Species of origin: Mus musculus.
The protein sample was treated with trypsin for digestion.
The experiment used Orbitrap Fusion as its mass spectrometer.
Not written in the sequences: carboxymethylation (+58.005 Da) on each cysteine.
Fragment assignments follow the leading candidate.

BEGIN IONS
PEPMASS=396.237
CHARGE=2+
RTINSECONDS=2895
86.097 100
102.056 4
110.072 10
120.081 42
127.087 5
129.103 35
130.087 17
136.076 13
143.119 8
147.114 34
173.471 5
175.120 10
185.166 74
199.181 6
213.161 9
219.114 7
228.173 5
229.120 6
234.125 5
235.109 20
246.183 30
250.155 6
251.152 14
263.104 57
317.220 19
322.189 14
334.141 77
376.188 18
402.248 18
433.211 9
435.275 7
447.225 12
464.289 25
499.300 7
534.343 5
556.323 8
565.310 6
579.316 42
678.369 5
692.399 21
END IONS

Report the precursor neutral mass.
Result 790.459 Da; calc: (m/z − 1.00728) × 2.

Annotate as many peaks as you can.
m/z 147.114: y1 +K
m/z 246.183: y2 +V
m/z 317.220: y3 +A
m/z 464.289: y4 +F
m/z 579.316: y5 +D
m/z 692.399: y6 +I
m/z 213.161: b2 +VI
m/z 129.103: y1-18
m/z 130.087: y1-17
m/z 228.173: y2-18
m/z 185.166: a2
m/z 219.114: internal-FA
m/z 229.120: internal-ID
m/z 235.109: internal-DF-28
m/z 263.104: internal-DF
m/z 334.141: internal-DFA
m/z 376.188: internal-IDF
m/z 433.211: internal-DFAV
m/z 447.225: internal-IDFA
m/z 86.097: immonium L/I
m/z 120.081: immonium F

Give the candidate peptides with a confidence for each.
VIDFAVK
Chance of being right: 0.99